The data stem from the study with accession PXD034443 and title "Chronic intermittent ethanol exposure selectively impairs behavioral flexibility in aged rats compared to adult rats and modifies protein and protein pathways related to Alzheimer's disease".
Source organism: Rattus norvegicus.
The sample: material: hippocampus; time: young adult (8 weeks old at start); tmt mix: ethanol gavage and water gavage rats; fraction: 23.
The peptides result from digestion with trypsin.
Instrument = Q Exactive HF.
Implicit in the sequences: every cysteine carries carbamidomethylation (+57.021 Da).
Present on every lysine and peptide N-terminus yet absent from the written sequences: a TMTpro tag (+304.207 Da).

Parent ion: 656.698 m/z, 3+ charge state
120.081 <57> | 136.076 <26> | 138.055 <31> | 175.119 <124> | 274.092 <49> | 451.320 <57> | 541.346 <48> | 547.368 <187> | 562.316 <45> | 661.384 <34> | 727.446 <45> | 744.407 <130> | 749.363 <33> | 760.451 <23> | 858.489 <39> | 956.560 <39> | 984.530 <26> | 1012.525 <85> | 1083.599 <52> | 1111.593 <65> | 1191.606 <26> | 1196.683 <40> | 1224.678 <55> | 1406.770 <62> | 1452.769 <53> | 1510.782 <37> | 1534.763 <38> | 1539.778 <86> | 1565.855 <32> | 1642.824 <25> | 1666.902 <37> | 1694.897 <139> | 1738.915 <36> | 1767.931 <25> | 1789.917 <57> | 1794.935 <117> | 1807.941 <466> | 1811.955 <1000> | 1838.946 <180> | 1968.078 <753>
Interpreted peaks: 175.119 (y1) | 562.316 (b2) | 661.384 (b3) | 744.407 (y6) | 760.451 (b4) | 956.560 (y8) | 984.530 (a6) | 1012.525 (b6) | 1083.599 (a7) | 1111.593 (b7) | 1191.606 (y10-NH3) | 1196.683 (a8) | 1224.678 (b8) | 1406.770 (y12) | 1452.769 (b10) | 1565.855 (b11) | 1666.902 (a12) | 1694.897 (b12) | 1968.078 (precursor)
Candidate sequences:
  QEVVTEVIPMLEVR plus a sodium ion in place of a proton (+21.982 Da), site not determined, strong
Protein: Syntaxin-binding protein 5 (Stxbp5, Q9WU70) | Position in protein: 534-547 | Species: Rattus norvegicus | Precursor neutral mass: 1967.072 Da